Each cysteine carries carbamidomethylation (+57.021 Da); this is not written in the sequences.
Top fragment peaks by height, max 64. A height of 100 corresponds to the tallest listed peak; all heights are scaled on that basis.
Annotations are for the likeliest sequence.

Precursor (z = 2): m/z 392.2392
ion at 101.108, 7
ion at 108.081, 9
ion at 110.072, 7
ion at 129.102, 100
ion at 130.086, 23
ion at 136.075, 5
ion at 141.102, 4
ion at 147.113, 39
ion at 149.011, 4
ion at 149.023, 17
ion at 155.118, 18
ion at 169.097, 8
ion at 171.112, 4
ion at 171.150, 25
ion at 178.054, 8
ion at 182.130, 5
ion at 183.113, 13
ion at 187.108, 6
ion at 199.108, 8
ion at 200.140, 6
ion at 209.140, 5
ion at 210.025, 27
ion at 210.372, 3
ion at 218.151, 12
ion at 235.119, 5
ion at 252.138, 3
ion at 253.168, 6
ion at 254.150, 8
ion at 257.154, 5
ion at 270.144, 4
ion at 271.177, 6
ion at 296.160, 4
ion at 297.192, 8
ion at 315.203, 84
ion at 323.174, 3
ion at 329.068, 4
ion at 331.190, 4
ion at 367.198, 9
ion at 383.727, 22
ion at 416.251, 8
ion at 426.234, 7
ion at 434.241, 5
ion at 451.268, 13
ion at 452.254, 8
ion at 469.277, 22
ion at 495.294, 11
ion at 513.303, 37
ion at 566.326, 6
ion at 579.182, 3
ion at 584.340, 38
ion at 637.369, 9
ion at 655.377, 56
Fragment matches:
* 147.113 = y1
* 218.151 = y2
* 315.203 = y3
* 416.251 = y4
* 513.303 = y5
* 257.154 = y5++
* 584.340 = y6
* 655.377 = y7
* 200.140 = b2
* 271.177 = b3
* 469.277 = b5
* 566.326 = b6
* 637.369 = b7
* 129.102 = y1-H2O
* 130.086 = y1-NH3
* 297.192 = y3-H2O
* 495.294 = y5-H2O
* 182.130 = b2-H2O
* 183.113 = b2-NH3
* 253.168 = b3-H2O
* 254.150 = b3-NH3
* 451.268 = b5-H2O
* 452.254 = b5-NH3
* 101.108 = a1
* 383.727 = prec-NH3++
* 141.102 = int. AP-CO
* 169.097 = int. AP
* 171.112 = int. PT-CO
* 199.108 = int. PT
* 270.144 = int. APT
* 296.160 = int. PTP
* 367.198 = int. APTP
Peptide call: KAAPTPAK
Probability correct: 0.99
Calculated monoisotopic mass: 782.4650 Da
Order not shown by the fragments: none

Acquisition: Proteins were proteolysed with trypsin. The instrument was Q Exactive, and the fragmentation method was HCD.